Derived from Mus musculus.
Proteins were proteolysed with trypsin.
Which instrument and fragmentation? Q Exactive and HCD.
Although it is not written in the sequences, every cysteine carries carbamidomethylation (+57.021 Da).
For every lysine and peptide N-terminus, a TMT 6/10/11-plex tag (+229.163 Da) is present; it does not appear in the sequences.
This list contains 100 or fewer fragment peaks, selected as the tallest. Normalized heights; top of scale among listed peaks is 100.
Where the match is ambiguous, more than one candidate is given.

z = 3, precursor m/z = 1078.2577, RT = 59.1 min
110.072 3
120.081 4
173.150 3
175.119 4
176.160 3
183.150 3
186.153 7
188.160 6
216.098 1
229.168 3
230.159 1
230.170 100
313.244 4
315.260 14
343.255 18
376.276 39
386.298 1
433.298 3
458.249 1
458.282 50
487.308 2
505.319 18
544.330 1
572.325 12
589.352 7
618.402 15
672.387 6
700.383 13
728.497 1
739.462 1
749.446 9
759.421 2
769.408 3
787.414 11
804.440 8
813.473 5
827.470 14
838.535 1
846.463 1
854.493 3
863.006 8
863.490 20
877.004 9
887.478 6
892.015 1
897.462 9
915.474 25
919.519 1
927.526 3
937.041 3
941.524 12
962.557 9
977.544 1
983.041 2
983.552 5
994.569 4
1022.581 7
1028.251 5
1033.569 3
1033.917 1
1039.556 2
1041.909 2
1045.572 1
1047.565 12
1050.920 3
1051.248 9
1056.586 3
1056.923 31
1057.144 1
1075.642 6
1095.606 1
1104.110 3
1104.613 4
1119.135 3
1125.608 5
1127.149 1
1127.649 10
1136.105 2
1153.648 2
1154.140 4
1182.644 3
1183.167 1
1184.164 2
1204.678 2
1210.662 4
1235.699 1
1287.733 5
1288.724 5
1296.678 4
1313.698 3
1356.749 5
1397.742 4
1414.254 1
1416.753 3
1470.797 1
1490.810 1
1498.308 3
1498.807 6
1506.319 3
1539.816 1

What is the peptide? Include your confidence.
IDNQSQPLGNKVEM[Oxidation]EIVNMLEK, probability 0.99

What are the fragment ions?
216.098 [internal-QS]; 230.170 [whole tag]; 315.260 [a_1+]; 343.255 [b_1+]; 376.276 [y_1+]; 458.282 [b_2+]; 487.308 [y_2-H2O+]; 505.319 [y_2+]; 544.330 [a_3+]; 572.325 [b_3+]; 618.402 [y_3+]; 672.387 [a_4+]; 700.383 [b_4+]; 739.462 [internal-PLGNK]; 749.446 [y_4+]; 759.421 [a_5+]; 769.408 [b_5-H2O+]; 787.414 [b_5+]; 827.470 [b_11++]; 838.535 [internal-PLGNKV]; 846.463 [y_5-NH3+]; 863.490 [y_5+]; 877.004 [b_12++]; 887.478 [a_6+]; 897.462 [b_6-H2O+]; 915.474 [b_6+]; 941.524 [b_13++]; 962.557 [y_6+]; 1045.572 [y_14-H2O++]; 1056.923 [prec-CH4SO+++]; 1075.642 [y_7+]; 1125.608 [b_8+]; 1136.105 [b_16++]; 1182.644 [b_9+]; 1204.678 [y_8+]; 1296.678 [b_10+]; 1416.753 [y_10-CH4SO+]

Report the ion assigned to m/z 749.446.
What appears at m/z 749.446 is y_4+, namely the last 4 residues (MLEK), charge 1+.